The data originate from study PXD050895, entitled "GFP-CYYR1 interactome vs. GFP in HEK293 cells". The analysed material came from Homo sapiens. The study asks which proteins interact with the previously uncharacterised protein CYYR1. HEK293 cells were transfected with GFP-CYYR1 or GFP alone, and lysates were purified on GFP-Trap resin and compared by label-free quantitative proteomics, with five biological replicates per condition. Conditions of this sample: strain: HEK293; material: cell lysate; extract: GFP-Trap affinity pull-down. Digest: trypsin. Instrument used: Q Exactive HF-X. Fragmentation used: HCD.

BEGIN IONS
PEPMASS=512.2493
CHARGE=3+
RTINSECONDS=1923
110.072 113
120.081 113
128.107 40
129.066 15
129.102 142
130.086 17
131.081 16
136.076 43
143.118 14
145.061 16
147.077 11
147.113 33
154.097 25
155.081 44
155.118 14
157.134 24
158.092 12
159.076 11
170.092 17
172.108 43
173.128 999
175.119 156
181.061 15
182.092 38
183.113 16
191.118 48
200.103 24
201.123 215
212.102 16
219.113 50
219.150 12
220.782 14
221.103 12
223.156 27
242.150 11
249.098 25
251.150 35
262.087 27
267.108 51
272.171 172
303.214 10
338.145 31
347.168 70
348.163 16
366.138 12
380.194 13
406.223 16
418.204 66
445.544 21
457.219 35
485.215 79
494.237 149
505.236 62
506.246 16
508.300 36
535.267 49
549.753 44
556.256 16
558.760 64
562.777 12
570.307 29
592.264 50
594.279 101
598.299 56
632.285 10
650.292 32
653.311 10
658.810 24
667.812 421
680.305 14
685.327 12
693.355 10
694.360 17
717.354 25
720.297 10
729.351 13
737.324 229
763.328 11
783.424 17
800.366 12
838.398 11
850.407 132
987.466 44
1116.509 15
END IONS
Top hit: TVFAEHISDECKR
Confidence: high, 99%
Other contenders: none
PTMs: none; Chemical formula: C65H103N19O22S; Calculated mass: 1533.7246 Da; Mass error: +1.0 ppm; Share of listed intensity explained: 70%; Bonds covered: 11 of 12
Ions assigned:
- imm. H, 110.072
- imm. F, 120.081
- y1-NH3, 158.092
- a2, 173.128
- y1, 175.119
- b2-H2O, 183.113
- int FA-CO, 191.118
- b2, 201.123
- int FA, 219.113
- int HI-CO, 223.156
- int EH-H2O, 249.098
- int HI, 251.150
- int EH, 267.108
- y2, 303.214
- int AEH, 338.145
- int EHI, 380.194
- y3, 406.223
- y11+++, 445.544
- int FAEH, 485.215
- y8++, 494.237
- p-H2O+++, 506.246
- y4, 535.267
- y9-H2O++, 549.753
- b10-H2O++, 556.256
- y9++, 558.760
- y10++, 594.279
- y5-H2O, 632.285
- y5, 650.292
- y11-H2O++, 658.810
- y11++, 667.812
- b6, 685.327
- y6-NH3, 720.297
- y6, 737.324
- y7, 850.407
- y8, 987.466
- y9, 1116.509